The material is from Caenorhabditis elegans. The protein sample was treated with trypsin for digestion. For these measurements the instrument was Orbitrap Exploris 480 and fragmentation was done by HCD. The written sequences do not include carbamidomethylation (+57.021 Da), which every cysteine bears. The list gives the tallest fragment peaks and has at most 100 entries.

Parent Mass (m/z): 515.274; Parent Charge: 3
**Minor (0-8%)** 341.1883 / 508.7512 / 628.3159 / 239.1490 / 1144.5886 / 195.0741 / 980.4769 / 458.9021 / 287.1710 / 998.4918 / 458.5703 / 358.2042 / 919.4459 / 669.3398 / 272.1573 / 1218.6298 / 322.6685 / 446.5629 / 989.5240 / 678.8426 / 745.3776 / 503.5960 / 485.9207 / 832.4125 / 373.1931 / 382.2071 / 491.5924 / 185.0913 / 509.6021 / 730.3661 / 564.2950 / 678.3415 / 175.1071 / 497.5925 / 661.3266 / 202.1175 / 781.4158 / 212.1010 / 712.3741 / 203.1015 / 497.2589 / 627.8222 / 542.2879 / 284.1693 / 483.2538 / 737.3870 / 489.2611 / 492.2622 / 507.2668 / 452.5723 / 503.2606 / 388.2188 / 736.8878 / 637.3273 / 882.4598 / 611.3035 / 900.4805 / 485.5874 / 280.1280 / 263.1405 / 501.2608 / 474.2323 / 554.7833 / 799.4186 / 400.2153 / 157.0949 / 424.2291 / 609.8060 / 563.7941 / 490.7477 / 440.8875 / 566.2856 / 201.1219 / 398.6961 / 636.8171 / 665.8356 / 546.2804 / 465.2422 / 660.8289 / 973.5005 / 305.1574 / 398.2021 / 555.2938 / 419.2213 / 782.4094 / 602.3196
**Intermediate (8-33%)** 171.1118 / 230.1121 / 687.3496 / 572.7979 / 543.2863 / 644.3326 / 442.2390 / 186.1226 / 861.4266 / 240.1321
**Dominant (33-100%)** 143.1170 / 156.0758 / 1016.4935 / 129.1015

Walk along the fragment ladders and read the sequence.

Given a precursor m/z of 515.274 and a charge of 3+, the neutral mass equals 1542.800 Da.

We read the y series from the C-terminus, starting from water plus a proton (19.018):
y1 156.0758: +137.0580 = H
y2 284.1693: +128.0935 = K
y3 341.1883: +57.0190 = G
y4 442.2390: +101.0507 = T
y5 543.2863: +101.0473 = T
y6 644.3326: +101.0463 = T
y7 745.3776: +101.0450 = T
y8 832.4125: +87.0349 = S
y9 919.4459: +87.0334 = S
y10 1016.4935: +97.0476 = P
y11 1144.5886: +128.0951 = K
MH+ - last y ion: 399.22 = a gap, not read here

The b series is read from the N-terminus and starts from a proton (1.007):
b2 171.1118: +170.1045 = a gap consistent with A + V, or G + L/I
b3 272.1573: +101.0455 = T
b4 400.2153: +128.0580 = Q
b? 799.4186: +399.2033 = a gap, not read here
b? 900.4805: +101.0619 = T

Combined: [170.1045]TQKPSSTTTTGKH. These steps give only the mass of each gap.

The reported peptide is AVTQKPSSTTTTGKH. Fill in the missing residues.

Gap 170.1045 -> AV (170.106)
Total: 1542.800 Da calculated, 1542.800 Da from the precursor.

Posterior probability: 99%
Fragment assignments: 156.0758 = y1+, 284.1693 = y2+, 341.1883 = y3+, 442.2390 = y4+, 543.2863 = y5+, 644.3326 = y6+, 322.6685 = y6++, 745.3776 = y7+, 373.1931 = y7++, 832.4125 = y8+, 919.4459 = y9+, 1016.4935 = y10+, 508.7512 = y10++, 1144.5886 = y11+, 572.7979 = y11++, 687.3496 = y13++, 458.5703 = y13+++, 736.8878 = y14++, 491.5924 = y14+++, 171.1118 = b2+, 272.1573 = b3+, 400.2153 = b4+, 799.4186 = b8+, 900.4805 = b9+, 501.2608 = b10++, 602.3196 = b12++, 424.2291 = y4-H2O+, 263.1405 = y5-H2O++, 998.4918 = y10-H2O+, 563.7941 = y11-H2O++, 627.8222 = y12-H2O++, 628.3159 = y12-NH3++, 678.3415 = y13-H2O++, 678.8426 = y13-NH3++, 382.2071 = b4-H2O+, 781.4158 = b8-H2O+, 782.4094 = b8-NH3+, 882.4598 = b9-H2O+, 492.2622 = b10-H2O++, 143.1170 = a2+, 509.6021 = prec-NH3+++, 157.0949 = internal PS-CO, 175.1071 = internal TT-CO, 185.0913 = internal PS, 186.1226 = internal GK, 201.1219 = internal VT, 202.1175 = internal TQ-CO, 203.1015 = internal TT, 212.1010 = internal TQ-H2O, 230.1121 = internal TQ, 287.1710 = internal TGK, 358.2042 = internal TQK, 388.2188 = internal TTGK, 458.9021 = y13+++ 13C, 737.3870 = y14++ 13C